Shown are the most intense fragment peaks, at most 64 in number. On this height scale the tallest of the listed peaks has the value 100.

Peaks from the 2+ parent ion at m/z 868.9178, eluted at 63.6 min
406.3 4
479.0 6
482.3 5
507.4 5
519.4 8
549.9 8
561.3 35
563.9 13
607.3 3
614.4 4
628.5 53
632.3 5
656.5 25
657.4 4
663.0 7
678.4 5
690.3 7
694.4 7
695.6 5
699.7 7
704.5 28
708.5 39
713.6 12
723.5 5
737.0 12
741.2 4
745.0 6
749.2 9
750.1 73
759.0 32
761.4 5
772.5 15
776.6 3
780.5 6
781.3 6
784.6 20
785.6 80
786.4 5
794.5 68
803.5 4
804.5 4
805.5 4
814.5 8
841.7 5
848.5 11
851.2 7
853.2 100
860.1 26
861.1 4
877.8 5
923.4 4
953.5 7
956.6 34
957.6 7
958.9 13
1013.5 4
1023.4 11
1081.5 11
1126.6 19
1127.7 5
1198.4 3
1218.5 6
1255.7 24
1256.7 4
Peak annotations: b1 at 406.3; y4 at 482.3; b2 at 519.4; b8²⁺ at 563.9; a3 at 628.5; b3 at 656.5; b3 iso1 at 657.4; b10²⁺ at 708.5; b11²⁺ at 759.0; y7 at 781.3; b4 at 784.6; b12²⁺ at 794.5; b5 at 841.7; prec-H2O²⁺ at 860.1; y9 at 953.5; b6 at 956.6; b6 iso1 at 957.6; b7 at 1013.5; y10 at 1081.5; b8 at 1126.6; b8 iso1 at 1127.7; y11 at 1218.5; b9 at 1255.7; b9 iso1 at 1256.7
Assignment: [+304.2071]-TLHQGDGLEC[+57.0215]TAM - near certain
Mods: a TMTpro tag on the N-terminus and carbamidomethylation on C10
Theoretical neutral mass: 1735.8194 Da
Precursor error: +1.0 ppm
Matched intensity: 44%
Backbone bonds with an ion: 12 of 12
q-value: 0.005
Measured neutral mass: 1735.821 Da
Termini: one end was not made by the enzyme
Stretches of unproven order: none

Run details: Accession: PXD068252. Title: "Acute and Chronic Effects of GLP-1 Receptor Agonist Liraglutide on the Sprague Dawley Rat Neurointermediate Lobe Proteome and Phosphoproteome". This one is from Rattus norvegicus. Digestion: trypsin. MS instrument: Orbitrap Fusion Lumos | fragmentation: CID. Fragment tolerance: 0.5 m/z.